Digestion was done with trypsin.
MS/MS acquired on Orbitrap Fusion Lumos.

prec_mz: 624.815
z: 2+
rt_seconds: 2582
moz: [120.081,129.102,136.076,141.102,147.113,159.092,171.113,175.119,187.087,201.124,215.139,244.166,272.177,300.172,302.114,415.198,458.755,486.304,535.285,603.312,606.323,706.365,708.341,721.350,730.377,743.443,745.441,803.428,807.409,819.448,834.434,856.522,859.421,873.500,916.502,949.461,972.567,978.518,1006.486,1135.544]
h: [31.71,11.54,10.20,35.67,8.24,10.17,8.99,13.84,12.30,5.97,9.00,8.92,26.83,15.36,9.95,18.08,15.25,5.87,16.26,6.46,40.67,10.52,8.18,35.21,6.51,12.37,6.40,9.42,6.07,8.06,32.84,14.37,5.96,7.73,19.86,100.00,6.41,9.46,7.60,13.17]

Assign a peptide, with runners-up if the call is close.
LWDLN[Deamidated]AGTTTR, probability 0.99

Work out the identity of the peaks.
y(1) (175.119); y(5) (535.285); y(6) (606.323); y(7) (721.350); y(8) (834.434); y(9) (949.461); y(10) (1135.544); b(2) (300.172); b(3) (415.198); a(2) (272.177); int. WD (302.114); W immonium (159.092)

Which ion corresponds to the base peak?
The peak at m/z 949.461 belongs to y(9), i.e. the last 9 residues (DLNAGTTTR), charge 1+.

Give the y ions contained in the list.
y1, y5, y6, y7, y8, y9 and y10.

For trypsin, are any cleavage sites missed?
No.